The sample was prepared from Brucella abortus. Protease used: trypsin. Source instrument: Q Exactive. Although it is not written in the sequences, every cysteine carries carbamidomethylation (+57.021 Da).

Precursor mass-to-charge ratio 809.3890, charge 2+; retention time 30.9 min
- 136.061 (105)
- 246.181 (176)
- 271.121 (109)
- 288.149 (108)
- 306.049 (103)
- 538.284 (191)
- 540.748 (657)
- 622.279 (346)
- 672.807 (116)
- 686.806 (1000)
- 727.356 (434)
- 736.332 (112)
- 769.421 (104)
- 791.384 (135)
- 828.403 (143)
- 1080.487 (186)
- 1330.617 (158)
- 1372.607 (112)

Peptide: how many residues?
Residues: 13.

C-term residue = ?
That is lysine (K).

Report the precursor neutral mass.
1616.763 Da. Working: subtract the proton mass 1.00728 from the m/z, then multiply by 2.

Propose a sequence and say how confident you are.
MRPNIDTHDYEVK
ID confidence: confident
Also possible: -

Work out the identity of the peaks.
246.181 = y2; 538.284 = y4; 1330.617 = y11; 288.149 = b2; 727.356 = b6; 828.403 = b7; 1080.487 = b9; 540.748 = b9 2+; 622.279 = b10 2+; 1372.607 = b11; 686.806 = b11 2+; 736.332 = b12 2+; 271.121 = b2-NH3